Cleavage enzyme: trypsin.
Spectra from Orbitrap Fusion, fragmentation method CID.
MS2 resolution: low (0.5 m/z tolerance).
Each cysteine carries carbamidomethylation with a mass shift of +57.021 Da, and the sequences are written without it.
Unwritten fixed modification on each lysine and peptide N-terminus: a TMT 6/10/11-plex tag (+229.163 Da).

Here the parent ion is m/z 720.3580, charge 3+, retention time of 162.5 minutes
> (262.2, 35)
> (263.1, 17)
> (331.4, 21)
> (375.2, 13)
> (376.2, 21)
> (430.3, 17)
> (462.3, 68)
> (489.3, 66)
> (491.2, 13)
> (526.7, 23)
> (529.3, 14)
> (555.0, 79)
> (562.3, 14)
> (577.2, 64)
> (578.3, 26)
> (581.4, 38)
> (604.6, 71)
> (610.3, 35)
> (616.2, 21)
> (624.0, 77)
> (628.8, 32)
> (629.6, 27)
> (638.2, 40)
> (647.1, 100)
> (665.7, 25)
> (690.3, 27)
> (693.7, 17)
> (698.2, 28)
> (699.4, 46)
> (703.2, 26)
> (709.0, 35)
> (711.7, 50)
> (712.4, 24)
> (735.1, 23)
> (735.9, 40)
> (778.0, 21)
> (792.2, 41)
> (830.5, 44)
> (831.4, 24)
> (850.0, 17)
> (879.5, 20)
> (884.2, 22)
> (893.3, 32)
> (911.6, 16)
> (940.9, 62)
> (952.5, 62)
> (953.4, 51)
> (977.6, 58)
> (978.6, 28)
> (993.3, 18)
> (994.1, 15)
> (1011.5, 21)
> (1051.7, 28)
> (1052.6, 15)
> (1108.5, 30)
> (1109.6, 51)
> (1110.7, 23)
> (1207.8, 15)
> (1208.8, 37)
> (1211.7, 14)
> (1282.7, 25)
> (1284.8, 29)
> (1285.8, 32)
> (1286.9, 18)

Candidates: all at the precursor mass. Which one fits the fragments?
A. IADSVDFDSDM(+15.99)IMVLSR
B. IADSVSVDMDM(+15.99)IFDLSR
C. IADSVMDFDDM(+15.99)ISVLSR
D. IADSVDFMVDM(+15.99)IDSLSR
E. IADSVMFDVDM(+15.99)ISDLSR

IADSVDFMVDM(+15.99)IDSLSR, option D. Matched b and y ions by option: 8 for A, 5 for B, 7 for C, 15 for D and 12 for E.

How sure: very high, 99%
Annotation: 262.2 -> y2, 375.2 -> y3, 462.3 -> y4, 526.7 -> y9^2, 529.3 -> b3, 555.0 -> b8^2, 577.2 -> y5, 578.3 -> y5+i, 604.6 -> b9^2, 665.7 -> y11^2, 690.3 -> y6, 792.2 -> b12^2, 830.5 -> b6, 831.4 -> b6+i, 884.2 -> b14-H2O^2, 893.3 -> b14^2, 952.5 -> y8, 977.6 -> b7, 978.6 -> b7+i, 993.3 -> b16^2, 1051.7 -> y9, 1052.6 -> y9+i, 1108.5 -> b8, 1207.8 -> b9